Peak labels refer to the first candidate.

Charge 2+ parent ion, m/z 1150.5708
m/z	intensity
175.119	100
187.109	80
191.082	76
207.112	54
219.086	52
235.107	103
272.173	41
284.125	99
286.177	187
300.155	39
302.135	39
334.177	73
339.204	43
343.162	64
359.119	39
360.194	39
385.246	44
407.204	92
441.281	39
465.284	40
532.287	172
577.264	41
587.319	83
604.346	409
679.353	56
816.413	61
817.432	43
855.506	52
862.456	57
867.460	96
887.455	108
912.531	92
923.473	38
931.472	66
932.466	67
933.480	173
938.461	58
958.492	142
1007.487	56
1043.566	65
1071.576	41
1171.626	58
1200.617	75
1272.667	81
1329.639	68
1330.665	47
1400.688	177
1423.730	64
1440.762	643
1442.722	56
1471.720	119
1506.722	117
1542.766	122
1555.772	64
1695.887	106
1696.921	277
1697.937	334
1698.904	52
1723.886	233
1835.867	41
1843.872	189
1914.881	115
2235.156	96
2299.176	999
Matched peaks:
m/z 175.12: y1
m/z 360.19: y3
m/z 532.29: y5
m/z 679.35: y6
m/z 816.41: y7
m/z 887.46: y8
m/z 958.49: y9
m/z 1071.58: y10
m/z 1200.62: y11
m/z 1329.64: y12
m/z 1400.69: y13
m/z 1471.72: y14
m/z 1542.77: y15
m/z 1843.87: y18
m/z 1914.88: y19
m/z 1007.49: y20^2
m/z 187.11: b2
m/z 286.18: b3
m/z 385.25: b4
m/z 343.16: internal VAGD
Leading candidate: SVVVAGDEAAAEEIAAHFTAQGR via the M+1 peak (fairly confident)
Mods: none; Calculated mass: 2298.1240 Da; Matched intensity: 27%; Bond coverage: 17 of 22; Precursor neutral mass: 2299.127 Da (M+1 peak)

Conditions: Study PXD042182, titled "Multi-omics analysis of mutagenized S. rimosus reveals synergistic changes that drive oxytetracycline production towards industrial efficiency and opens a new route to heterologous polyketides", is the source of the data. In terms of species, the sample is from Streptomyces rimosus subsp. rimosus. Sample details: material: cells. The digesting enzyme was trypsin. Which instrument? Q Exactive HF. Fragment m/z values are singly charged equivalents where a charge could be assigned, and as recorded otherwise.